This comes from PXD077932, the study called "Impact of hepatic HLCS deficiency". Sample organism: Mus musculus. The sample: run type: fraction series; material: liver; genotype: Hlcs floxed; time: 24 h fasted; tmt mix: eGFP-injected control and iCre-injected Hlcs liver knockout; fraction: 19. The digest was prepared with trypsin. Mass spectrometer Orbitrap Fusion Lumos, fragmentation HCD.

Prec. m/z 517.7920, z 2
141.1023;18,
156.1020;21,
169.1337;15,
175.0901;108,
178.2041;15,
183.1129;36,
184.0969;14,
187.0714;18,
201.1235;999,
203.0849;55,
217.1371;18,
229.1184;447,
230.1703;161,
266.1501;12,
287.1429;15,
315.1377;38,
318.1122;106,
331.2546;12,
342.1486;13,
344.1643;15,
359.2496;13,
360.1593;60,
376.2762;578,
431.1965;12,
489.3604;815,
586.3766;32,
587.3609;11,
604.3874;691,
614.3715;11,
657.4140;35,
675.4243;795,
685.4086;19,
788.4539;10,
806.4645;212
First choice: DLMADLK(+229.16)
Posterior probability: 99%
Mods: a TMT 6/10/11-plex tag on K7; Precursor error: +1.3 ppm; Explained intensity: 95%; Bond coverage: 5 of 6; Order taken from the database: D1-L2
Explained peaks:
| m/z | ion |
|---|---|
| 175.0901 | internal MA-CO |
| 187.0714 | internal AD |
| 201.1235 | a2 |
| 203.0849 | internal MA |
| 229.1184 | b2 |
| 230.1703 | intact tag |
| 318.1122 | internal MAD |
| 342.1486 | b3-H2O |
| 359.2496 | y1-NH3 |
| 360.1593 | b3 |
| 376.2762 | y1 |
| 431.1965 | b4 |
| 489.3604 | y2 |
| 586.3766 | y3-H2O |
| 587.3609 | y3-NH3 |
| 604.3874 | y3 |
| 657.4140 | y4-H2O |
| 675.4243 | y4 |
| 788.4539 | y5-H2O |
| 806.4645 | y5 |